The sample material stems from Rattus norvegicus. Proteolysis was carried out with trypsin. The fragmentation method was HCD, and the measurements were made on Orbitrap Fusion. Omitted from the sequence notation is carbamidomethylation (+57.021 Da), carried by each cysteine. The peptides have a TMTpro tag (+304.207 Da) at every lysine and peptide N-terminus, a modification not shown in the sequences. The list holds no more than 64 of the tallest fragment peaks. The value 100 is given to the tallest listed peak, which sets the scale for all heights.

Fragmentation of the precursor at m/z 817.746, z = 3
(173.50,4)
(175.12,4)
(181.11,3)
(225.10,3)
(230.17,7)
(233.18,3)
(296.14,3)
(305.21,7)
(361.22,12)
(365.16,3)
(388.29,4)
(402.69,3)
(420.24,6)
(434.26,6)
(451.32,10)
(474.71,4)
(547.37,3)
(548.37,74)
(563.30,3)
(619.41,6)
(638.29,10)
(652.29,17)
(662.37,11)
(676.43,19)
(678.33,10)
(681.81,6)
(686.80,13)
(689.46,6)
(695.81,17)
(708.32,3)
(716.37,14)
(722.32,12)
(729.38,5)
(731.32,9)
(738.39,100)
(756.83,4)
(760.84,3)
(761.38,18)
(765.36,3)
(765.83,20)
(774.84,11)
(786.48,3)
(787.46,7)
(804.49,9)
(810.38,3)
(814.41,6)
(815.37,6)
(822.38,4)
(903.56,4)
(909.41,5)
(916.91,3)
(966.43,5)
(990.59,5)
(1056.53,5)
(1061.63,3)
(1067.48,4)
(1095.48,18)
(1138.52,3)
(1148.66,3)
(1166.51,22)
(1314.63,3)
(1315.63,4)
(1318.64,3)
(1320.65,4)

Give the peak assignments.
451.32 -> y1 +K, 548.37 -> y2 +P, 619.41 -> y3 +A, 676.43 -> y4 +G, 804.49 -> y5 +Q, 903.56 -> y6 +V, 990.59 -> y7 +S, 1061.63 -> y8 +A, 1148.66 -> y9 +S, 434.26 -> b1 +E, 563.30 -> b2 +E, 678.33 -> b3 +D, 765.36 -> b4 +S, 822.38 -> b5 +G, 909.41 -> b6 +S, 966.43 -> b7 +G, 1095.48 -> b8 +E, 1166.51 -> b9 +A, 652.29 -> b10^2+ +H, 695.81 -> b11^2+ +S, 731.32 -> b12^2+ +A, 774.84 -> b13^2+ +S, 916.91 -> b16^2+ +VQG, 787.46 -> y5-NH3, 686.80 -> b11-H2O^2+, 722.32 -> b12-H2O^2+, 765.83 -> b13-H2O^2+, 815.37 -> b14-H2O^2+, 1067.48 -> a8, 1138.52 -> a9, 225.10 -> internal-HS, 296.14 -> internal-AHS, 305.21 -> tag ion

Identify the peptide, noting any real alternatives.
  EEDSGSGEAHSASVQGAPK (99%)

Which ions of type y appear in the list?
y1, y2, y3, y4, y5, y6, y7, y8 and y9.